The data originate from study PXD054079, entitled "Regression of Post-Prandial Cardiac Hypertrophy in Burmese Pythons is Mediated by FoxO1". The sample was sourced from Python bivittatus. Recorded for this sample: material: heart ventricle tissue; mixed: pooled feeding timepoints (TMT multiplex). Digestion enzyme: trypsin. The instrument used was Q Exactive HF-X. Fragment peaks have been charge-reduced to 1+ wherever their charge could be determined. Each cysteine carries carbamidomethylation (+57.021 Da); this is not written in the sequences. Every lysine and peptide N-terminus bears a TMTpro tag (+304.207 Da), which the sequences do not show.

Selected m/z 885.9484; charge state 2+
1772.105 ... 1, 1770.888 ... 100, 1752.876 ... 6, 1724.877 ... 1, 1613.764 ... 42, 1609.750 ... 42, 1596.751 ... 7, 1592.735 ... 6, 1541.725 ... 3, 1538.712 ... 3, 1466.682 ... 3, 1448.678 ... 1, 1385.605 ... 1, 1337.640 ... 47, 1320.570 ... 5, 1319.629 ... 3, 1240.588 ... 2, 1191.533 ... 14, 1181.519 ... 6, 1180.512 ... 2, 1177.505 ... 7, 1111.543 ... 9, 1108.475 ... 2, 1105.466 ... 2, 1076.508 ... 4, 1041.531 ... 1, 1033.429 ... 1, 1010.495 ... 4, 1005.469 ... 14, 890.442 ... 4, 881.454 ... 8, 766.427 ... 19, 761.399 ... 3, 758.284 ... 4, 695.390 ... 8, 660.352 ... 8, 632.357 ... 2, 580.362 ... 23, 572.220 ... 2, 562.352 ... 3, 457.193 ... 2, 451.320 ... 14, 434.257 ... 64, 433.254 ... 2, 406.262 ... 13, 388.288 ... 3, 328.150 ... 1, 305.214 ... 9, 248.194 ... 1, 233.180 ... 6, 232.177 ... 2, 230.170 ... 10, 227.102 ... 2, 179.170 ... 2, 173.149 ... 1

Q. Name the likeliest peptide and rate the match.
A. EPETEDADEK
Confidence: very high, 99%

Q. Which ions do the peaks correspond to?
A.
227.10 int(PE)
305.21 whole tag
328.15 int(PET)
406.26 a1
434.26 b1
451.32 y1
457.19 int(PETE)
562.35 y2-H2O
572.22 int(PETED)
580.36 y2
632.36 a3
660.35 b3
695.39 y3
761.40 b4
766.43 y4
881.45 y5
890.44 b5
1005.47 b6
1010.50 y6
1076.51 b7
1111.54 y7
1191.53 b8
1240.59 y8
1319.63 y9-H2O
1320.57 b9
1337.64 y9
1770.89 p

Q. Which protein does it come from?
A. Matrix-remodeling-associated protein 7 isoform X1 (MXRA7, A0A9F2WC86), residues 198 to 207.

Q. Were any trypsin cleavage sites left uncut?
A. Missed sites: 0.

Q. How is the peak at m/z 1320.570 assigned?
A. The peak at m/z 1320.570 is the ion b9, which here means the first 9 residues (EPETEDADE), charge 1+.

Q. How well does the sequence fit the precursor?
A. The m/z calculates to 885.9481, so the error is +0.3 ppm.